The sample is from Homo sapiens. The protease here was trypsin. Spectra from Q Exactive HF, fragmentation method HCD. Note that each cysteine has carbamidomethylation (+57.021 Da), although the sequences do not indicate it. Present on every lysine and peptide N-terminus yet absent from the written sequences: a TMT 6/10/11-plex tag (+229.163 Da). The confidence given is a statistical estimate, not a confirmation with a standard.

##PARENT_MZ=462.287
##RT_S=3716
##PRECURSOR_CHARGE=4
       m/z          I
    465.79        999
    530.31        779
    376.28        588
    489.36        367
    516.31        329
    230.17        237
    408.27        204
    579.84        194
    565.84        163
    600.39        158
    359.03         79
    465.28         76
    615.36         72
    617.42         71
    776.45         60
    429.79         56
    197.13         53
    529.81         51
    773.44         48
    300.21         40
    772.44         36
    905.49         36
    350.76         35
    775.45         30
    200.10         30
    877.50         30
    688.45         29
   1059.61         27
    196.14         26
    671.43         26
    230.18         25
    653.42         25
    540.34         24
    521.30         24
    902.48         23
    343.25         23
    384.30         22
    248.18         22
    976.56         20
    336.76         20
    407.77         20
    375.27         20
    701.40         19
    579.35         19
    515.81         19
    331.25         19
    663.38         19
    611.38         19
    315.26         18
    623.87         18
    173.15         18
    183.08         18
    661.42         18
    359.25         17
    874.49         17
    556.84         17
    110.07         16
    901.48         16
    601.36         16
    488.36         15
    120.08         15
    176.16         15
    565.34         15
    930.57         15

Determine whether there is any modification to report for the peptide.
No modifications to list.

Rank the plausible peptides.
LKDDEVAQLK (high)

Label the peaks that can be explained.
y1 at 376.28, y2 at 489.36, y3 at 617.42, y4 at 688.45, b1 at 343.25, b2++ at 350.76, b3++ at 408.27, b4 at 930.57, b4++ at 465.79, b5 at 1059.61, b5++ at 530.31, b6++ at 579.84, b7++ at 615.36, y1-NH3 at 359.25, y3-NH3 at 600.39, y4-NH3 at 671.43, b5-H2O++ at 521.30, a1 at 315.26, int. AQ at 200.10, intact tag at 230.17